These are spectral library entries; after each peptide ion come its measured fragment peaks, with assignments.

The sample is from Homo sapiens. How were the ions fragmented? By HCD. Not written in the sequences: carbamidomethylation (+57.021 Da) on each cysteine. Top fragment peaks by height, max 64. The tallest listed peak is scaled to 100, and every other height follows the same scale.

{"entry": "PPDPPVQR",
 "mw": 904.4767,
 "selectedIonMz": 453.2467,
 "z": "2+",
 "msms": {"110.072": 1, "120.082": 1, "126.055": 3, "129.102": 6, "130.087": 2, "136.077": 1, "147.113": 2, "167.118": [1, "a2"], "169.134": [7, "internal-PV-CO"], "173.129": 1, "175.119": [5, "y1"], "185.092": [5, "internal-PD-CO"], "195.113": [2, "b2"], "197.129": [5, "internal-PV"], "213.087": [12, "internal-PD"], "228.135": [1, "internal-VQ"], "238.156": 2, "250.154": [1, "y4++"], "272.171": 1, "278.153": 3, "298.680": [37, "y5++"], "310.140": [21, "b3"], "356.195": [1, "y6++"], "402.246": [1, "y3"], "404.719": [17, "y7++"], "422.240": [1, "internal-PPVQ"], "440.250": 2, "444.242": [1, "precursor-H2O++"], "454.973": 3, "487.262": 2, "499.299": [11, "y4"], "542.238": 1, "542.737": 4, "578.344": 1, "579.328": [2, "y5-NH3"], "596.352": [100, "y5"], "599.279": 2, "603.318": [2, "b6"], "668.413": 1, "707.341": 4, "708.342": 4, "711.380": [4, "y6"], "731.368": [1, "b7"], "807.408": 2, "808.429": [8, "y7"]}}
Conf.: firm, 99%

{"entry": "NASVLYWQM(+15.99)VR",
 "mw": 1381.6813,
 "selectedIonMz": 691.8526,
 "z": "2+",
 "msms": {"120.082": 15, "129.103": 6, "136.076": [7, "Imm-Y"], "158.093": [36, "a2"], "169.062": [14, "b2-NH3"], "175.120": [39, "y1"], "186.089": [51, "b2"], "189.766": 8, "238.084": 9, "240.135": 9, "252.307": 7, "255.109": [64, "b3-H2O"], "274.191": [13, "y2"], "327.698": 8, "354.180": [59, "b4-H2O"], "372.188": [12, "b4"], "394.789": 10, "485.279": [12, "b5"], "549.286": [33, "y4"], "599.717": 10, "671.364": [11, "y5-CH4SO"], "735.362": [73, "y5"], "815.408": 42, "834.426": [20, "b7"], "873.088": 11, "898.432": [100, "y6"], "947.518": [14, "y7-CH4SO"], "973.994": 11, "1011.507": [84, "y7"], "1110.580": [17, "y8"], "1128.467": 15}}
Conf.: firm, 99%